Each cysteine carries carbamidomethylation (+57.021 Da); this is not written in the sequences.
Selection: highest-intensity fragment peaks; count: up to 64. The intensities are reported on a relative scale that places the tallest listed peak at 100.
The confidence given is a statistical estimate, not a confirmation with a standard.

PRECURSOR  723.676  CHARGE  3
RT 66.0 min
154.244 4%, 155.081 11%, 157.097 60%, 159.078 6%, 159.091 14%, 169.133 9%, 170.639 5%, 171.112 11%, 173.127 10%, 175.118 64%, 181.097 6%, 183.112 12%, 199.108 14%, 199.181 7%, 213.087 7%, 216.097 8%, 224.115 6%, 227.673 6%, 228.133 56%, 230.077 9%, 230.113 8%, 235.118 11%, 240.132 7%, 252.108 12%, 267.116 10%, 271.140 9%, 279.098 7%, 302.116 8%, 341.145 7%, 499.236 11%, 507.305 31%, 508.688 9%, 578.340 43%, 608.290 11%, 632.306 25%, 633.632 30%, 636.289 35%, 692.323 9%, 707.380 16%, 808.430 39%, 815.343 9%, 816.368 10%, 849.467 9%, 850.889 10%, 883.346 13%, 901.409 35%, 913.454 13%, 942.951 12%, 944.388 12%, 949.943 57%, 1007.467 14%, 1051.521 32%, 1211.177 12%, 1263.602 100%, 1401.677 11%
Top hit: (carb)-LNPTWNHPDQDTEAGFKR
Confidence: secure, 99%
Mods: carbamylation on the N-terminus
Monoisotopic mass: 2168.0035 Da
Explained intensity: 68%
Bonds covered: 11 of 17
Protein match: MYG1 exonuclease (MYG1, Q9HB07)
Protein's organism: Homo sapiens
Precursor neutral mass: 2168.006 Da
Residues the ladder does not order: W5-H7, P8-D9, Q10-D11, G15-K17
Peak annotations: 157.097 [b1], 159.091 [imm. W], 171.112 [int. PT-CO], 175.118 [y1], 181.097 [int. PT-H2O], 199.108 [int. PT], 213.087 [int. PD], 224.115 [int. NH-CO], 235.118 [int. HP], 252.108 [int. NH], 271.140 [b2], 341.145 [int. PDQ], 507.305 [y4], 578.340 [y5], 632.306 [y11++], 633.632 [y16+++], 636.289 [int. PTWNH], 692.323 [y12-NH3++], 707.380 [y6], 808.430 [y7], 850.889 [y14++], 901.409 [y15++], 949.943 [y16++], 1051.521 [y9], 1263.602 [y11]

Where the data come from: Taxonomy: Homo sapiens. The sample: material: cultured cells; fraction: HILIC fraction 13. Proteolytic enzyme: trypsin. Peptide fragmentation: HCD.